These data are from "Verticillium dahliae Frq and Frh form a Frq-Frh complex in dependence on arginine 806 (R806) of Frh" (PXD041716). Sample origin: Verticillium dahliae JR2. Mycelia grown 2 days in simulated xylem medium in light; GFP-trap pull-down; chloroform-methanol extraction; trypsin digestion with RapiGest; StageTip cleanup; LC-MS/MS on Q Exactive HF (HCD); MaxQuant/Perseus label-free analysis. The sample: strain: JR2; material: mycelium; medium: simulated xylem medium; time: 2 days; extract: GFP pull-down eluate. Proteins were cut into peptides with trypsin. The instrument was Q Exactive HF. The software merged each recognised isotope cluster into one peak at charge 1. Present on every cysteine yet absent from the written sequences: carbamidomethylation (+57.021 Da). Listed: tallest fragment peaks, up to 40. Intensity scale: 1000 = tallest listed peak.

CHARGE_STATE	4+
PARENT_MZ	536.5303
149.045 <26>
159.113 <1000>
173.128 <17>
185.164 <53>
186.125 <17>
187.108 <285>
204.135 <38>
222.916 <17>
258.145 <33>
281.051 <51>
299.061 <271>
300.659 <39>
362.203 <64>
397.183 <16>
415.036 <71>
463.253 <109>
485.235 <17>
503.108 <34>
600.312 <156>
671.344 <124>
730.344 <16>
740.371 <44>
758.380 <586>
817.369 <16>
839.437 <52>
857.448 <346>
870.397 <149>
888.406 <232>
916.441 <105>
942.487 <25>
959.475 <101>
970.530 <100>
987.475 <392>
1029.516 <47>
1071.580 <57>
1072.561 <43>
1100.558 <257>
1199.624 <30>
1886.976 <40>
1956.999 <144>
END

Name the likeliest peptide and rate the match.
SVASIERDESVLVSAHTSAGK - 0.99

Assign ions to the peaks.
* 159.113 = a2+
* 186.125 = y2-H2O+
* 187.108 = b2+
* 204.135 = y2+
* 258.145 = b3+
* 300.659 = y6++
* 362.203 = y4+
* 397.183 = internal SAHT
* 463.253 = y5+
* 485.235 = b9-H2O++
* 600.312 = y6+
* 671.344 = y7+
* 740.371 = y8-H2O+
* 758.380 = y8+
* 839.437 = y9-H2O+
* 857.448 = y9+
* 959.475 = a9+
* 970.530 = y10+
* 987.475 = b9+
* 1956.999 = y19+